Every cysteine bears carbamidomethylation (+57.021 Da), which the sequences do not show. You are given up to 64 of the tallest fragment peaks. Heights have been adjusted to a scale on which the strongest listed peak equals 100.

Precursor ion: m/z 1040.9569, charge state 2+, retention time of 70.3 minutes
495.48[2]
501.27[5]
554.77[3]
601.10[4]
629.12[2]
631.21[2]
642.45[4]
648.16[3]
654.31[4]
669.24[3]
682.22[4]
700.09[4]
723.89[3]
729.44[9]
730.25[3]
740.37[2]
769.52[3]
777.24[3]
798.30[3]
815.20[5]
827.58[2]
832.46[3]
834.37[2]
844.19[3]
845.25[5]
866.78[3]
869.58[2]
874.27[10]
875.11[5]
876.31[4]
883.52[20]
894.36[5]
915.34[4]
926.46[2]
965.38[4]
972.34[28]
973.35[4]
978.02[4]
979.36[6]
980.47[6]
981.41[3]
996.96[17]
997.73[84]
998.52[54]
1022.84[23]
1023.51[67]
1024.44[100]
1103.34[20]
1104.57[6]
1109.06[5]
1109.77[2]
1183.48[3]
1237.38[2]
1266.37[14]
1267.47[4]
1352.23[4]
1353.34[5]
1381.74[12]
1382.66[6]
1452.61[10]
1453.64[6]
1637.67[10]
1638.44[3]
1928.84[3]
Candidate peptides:
* WEQGQADYMGADSFDNIK(+6), 99%
Modifications: a heavy SILAC label on K18
Molecular formula: C84[13C]6H127N23O32S
Theoretical neutral mass: 2079.8939 Da
Precursor error: +2.5 ppm
Bonds covered: 13 of 17
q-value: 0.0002
From protein: Glycogenin-1 (Gyg1, Q9R062)
Protein positions: 308-325
Protein's organism: Mus musculus
Observed mass: 2079.899 Da
Order not fixed by the main ion series: W1-E2, F14-I17
Annotation:
| m/z | ion |
|---|---|
| 501.27 | b4+ |
| 601.10 | a5+ |
| 629.12 | b5+ |
| 642.45 | y5+ |
| 682.22 | b6-H2O+ |
| 700.09 | b6+ |
| 729.44 | y6+ |
| 730.25 | y6+ 13C |
| 798.30 | b7-NH3+ |
| 815.20 | b7+ |
| 844.19 | y7+ |
| 874.27 | y16-H2O++ |
| 883.52 | y16++ |
| 915.34 | y8+ |
| 972.34 | y9+ |
| 973.35 | y9+ 13C |
| 1103.34 | y10+ |
| 1237.38 | b11+ |
| 1266.37 | y11+ |
| 1267.47 | y11+ 13C |
| 1381.74 | y12+ |
| 1382.66 | y12+ 13C |
| 1452.61 | y13+ |
| 1453.64 | y13+ 13C |
| 1637.67 | y15+ |
| 1928.84 | b17+ |

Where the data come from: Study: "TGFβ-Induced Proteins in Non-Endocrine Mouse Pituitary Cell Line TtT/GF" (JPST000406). The biological source of the sample is Mus musculus. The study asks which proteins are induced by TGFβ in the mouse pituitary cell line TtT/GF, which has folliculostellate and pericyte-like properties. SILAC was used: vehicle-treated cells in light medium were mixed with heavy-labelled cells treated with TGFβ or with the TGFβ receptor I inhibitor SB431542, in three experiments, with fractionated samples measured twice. Sample details: strain: TtT/GF; material: cultured cells; silac mix: vehicle (light) and SB431542 TGFβ receptor I inhibitor (heavy); fraction: fraction 1. Protease used: trypsin. These spectra were measured on LTQ Orbitrap. Expect fragment mass errors of up to 0.5 m/z.